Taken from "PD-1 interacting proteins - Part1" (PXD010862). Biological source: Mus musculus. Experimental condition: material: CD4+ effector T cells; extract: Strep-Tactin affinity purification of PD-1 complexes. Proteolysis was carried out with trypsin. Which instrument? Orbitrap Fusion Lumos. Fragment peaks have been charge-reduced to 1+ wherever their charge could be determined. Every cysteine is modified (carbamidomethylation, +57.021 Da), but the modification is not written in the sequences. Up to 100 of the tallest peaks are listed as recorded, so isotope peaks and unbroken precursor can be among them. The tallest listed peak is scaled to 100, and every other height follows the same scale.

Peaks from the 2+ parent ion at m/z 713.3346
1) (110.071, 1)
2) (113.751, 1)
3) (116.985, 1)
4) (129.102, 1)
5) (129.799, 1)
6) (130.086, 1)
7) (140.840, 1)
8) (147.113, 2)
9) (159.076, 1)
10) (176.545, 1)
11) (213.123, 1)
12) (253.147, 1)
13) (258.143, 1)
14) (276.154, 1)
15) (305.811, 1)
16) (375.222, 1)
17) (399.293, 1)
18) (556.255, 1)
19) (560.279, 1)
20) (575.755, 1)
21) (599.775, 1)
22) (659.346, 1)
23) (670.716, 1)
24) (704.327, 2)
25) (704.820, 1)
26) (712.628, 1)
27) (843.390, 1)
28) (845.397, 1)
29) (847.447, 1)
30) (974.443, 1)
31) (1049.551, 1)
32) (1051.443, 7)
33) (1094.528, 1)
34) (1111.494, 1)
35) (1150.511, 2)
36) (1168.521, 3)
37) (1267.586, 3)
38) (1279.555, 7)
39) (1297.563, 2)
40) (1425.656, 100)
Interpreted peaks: 147.113: y1 +K, 276.154: y2 +E, 375.222: y3 +V, 845.397: y7, 974.443: y8 +E, 1111.494: y9 +H, 556.255: y9^2, 1168.521: y10 +G, 1267.586: y11 +V, 159.076: b2 +SA, 258.143: b3 +V, 843.390: b8, 1051.443: b10 +AD[+21.9819], 1150.511: b11 +V, 575.755: b11^2, 1279.555: b12 +E, 129.102: y1-H2O, 130.086: y1-NH3, 704.327: parent-H2O^2, 704.820: parent-NH3^2, 1425.656: parent, 110.071: imm. H
Leading candidate: SAVGHEYVADVEK with a sodium ion in place of a proton (+21.982 Da) (unlocalised), low
Observed mass: 1424.655 Da